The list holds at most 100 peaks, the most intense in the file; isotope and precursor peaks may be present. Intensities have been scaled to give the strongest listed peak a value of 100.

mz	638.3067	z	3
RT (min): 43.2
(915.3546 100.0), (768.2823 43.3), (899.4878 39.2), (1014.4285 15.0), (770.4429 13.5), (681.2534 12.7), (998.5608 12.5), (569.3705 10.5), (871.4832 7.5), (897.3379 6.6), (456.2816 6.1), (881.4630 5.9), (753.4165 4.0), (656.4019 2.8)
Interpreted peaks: 915.3546 (y7), 1014.4285 (y8), 899.4878 (b7), 998.5608 (b8), 897.3379 (y7-H2O), 881.4630 (b7-H2O), 871.4832 (a7)
Best match: VRFGLYYVDYNDNM[Oxidation]K
Match probability: 0.60
Lower-ranked matches: something else, probability 0.40
Precursor neutral mass: 1911.898 Da

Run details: Organism(s): Arabidopsis thaliana. Sample details: strain: Col-0; time: 2.5 weeks growth; medium: soil, 16 hour photoperiod. Enzyme used for proteolysis: trypsin. Spectra from Q Exactive.